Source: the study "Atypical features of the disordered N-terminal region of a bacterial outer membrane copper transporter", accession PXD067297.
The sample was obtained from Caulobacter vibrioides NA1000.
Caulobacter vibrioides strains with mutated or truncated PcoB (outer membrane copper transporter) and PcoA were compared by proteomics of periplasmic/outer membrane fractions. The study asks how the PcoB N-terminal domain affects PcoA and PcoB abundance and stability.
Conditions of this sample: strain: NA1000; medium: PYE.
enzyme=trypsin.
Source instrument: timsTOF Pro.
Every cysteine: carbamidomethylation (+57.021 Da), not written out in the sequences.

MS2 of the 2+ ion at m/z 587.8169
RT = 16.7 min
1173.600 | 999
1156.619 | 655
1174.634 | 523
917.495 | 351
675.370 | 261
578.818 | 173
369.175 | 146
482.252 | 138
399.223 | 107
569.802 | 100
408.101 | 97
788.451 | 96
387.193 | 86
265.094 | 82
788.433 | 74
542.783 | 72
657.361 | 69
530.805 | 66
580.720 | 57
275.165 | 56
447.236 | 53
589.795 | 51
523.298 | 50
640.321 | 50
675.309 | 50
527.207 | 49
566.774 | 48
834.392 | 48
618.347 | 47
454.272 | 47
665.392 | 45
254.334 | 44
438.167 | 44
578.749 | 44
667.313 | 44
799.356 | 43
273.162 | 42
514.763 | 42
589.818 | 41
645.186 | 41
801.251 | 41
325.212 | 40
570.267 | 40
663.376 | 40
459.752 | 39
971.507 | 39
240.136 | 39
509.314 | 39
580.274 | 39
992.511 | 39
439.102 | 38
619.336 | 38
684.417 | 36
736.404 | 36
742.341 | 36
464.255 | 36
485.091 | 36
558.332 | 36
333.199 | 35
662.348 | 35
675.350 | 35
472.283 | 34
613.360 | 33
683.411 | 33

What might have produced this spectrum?
EKELGTLEAGK (secure, 99%)

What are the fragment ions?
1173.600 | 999 unknown
1156.619 | 655 unknown
1174.634 | 523 precursor+
917.495 | 351 y9+
675.370 | 261 y7+
578.818 | 173 precursor-H2O++
369.175 | 146 b3-H2O+
482.252 | 138 unknown
399.223 | 107 unknown
569.802 | 100 unknown
408.101 | 97 unknown
788.451 | 96 y8+
387.193 | 86 b3+
265.094 | 82 unknown
788.433 | 74 unknown
542.783 | 72 unknown
657.361 | 69 y7-H2O+
530.805 | 66 unknown
580.720 | 57 unknown
275.165 | 56 unknown
447.236 | 53 unknown
589.795 | 51 unknown
523.298 | 50 y10++
640.321 | 50 b6-H2O+
675.309 | 50 unknown
527.207 | 49 unknown
566.774 | 48 unknown
834.392 | 48 unknown
618.347 | 47 y6+
454.272 | 47 unknown
665.392 | 45 unknown
254.334 | 44 unknown
438.167 | 44 unknown
578.749 | 44 unknown
667.313 | 44 unknown
799.356 | 43 unknown
273.162 | 42 unknown
514.763 | 42 b10++
589.818 | 41 unknown
645.186 | 41 unknown
801.251 | 41 unknown
325.212 | 40 unknown
570.267 | 40 unknown
663.376 | 40 unknown
459.752 | 39 unknown
971.507 | 39 b9+
240.136 | 39 b2-H2O+
509.314 | 39 unknown
580.274 | 39 unknown
992.511 | 39 unknown
439.102 | 38 unknown
619.336 | 38 unknown
684.417 | 36 unknown
736.404 | 36 unknown
742.341 | 36 unknown
464.255 | 36 unknown
485.091 | 36 unknown
558.332 | 36 unknown
333.199 | 35 unknown
662.348 | 35 unknown
675.350 | 35 unknown
472.283 | 34 unknown
613.360 | 33 unknown
683.411 | 33 unknown

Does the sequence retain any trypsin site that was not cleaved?
n = 1; after K2.

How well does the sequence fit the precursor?
m/z (calc) = 587.8193; error = -4.1 ppm.

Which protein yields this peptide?
Metal-dependent hydrolase (CCNA_00695, A0A0H3C7L1), residues 497 to 507.

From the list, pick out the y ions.
y6, y7, y8, y9 and y10.